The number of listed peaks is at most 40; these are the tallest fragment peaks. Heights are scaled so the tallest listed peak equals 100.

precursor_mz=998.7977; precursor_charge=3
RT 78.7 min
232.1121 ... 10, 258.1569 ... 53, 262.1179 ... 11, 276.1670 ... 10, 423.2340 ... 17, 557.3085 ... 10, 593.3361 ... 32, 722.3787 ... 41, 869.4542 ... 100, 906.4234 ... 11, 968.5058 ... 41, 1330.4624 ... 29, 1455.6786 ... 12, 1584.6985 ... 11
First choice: GFGM[+15.9949]VINNGFVC[+57.0215]VENDEQVFEGIFTR (prob. 0.90)
Theoretical neutral mass: 2993.3688 Da
Bond coverage: 8 of 25
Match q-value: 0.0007
Source protein: Cyclic di-AMP receptor B (darB, O31698)
Taxon: Bacillus subtilis
Observed mass: 2993.371 Da
Order not shown by the fragments: G1-G3, M4-G9, F10-Q18, G22-I23, T25-R26
Fragment ions:
| m/z | ion |
|---|---|
| 258.1569 | y2-H2O |
| 262.1179 | b3 |
| 276.1670 | y2 |
| 423.2340 | y3 |
| 557.3085 | b6-CH4SO |
| 593.3361 | y5 |
| 722.3787 | y6 |
| 869.4542 | y7 |
| 906.4234 | b9 |
| 968.5058 | y8 |

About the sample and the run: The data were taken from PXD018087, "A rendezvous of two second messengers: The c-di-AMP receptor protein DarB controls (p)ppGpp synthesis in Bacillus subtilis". The sample material stems from Bacillus subtilis subsp. subtilis str. 168. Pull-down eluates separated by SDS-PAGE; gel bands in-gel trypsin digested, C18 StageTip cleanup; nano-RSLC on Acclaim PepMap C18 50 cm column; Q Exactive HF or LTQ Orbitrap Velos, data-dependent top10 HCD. Experimental condition: strain: 168; material: affinity pull-down eluate; extract: SDS-PAGE gel band, in-gel trypsin digest. Proteolytic enzyme: trypsin. Fragmentation technique: HCD.